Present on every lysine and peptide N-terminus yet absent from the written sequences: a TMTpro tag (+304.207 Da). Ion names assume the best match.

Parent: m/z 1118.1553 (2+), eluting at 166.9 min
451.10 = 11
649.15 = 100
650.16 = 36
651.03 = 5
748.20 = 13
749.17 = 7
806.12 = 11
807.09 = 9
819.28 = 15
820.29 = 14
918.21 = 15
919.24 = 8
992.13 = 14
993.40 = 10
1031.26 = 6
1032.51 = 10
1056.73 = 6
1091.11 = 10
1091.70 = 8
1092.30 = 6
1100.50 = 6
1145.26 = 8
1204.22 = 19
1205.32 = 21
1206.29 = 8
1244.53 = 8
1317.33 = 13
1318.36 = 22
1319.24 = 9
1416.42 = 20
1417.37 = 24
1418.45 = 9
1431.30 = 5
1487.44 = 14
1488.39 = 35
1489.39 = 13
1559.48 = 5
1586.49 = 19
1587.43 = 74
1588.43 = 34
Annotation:
  451.10 y1
  649.15 y3
  650.16 y3 M+1
  748.20 y4
  749.17 y4 M+1
  806.12 b5
  819.28 y5
  918.21 y6
  919.24 y6 M+1
  992.13 b7
  1031.26 y7
  1091.11 b8
  1204.22 b9
  1317.33 b10
  1416.42 b11
  1487.44 b12
  1586.49 b13
Match: EAVSDADVIIVAVPTK
Confidence: very strong
PTMs: only the fixed ones
Molecular formula: C88[13C]14H173N19[15N]4O31
Precursor error: -2.6 ppm
Intensity explained: 49%
Cleavages seen: 9 of 15
Neutral mass: 2234.296 Da

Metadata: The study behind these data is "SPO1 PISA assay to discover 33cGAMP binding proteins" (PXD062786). Sample source (organism): Bacillus phage SPO1. Sample details: material: phage-infected cell lysate; extract: soluble protein after heat treatment (PISA); multiplexed conditions: buffer control, 3′3′-cGAMP 200 µM, 3′3′-cGG 200 µM; heat gradient 48–58 °C. Enzymatic digestion was performed using trypsin. Note that the data were acquired on Orbitrap Eclipse with CID fragmentation. Expect fragment mass errors of up to 0.5 m/z.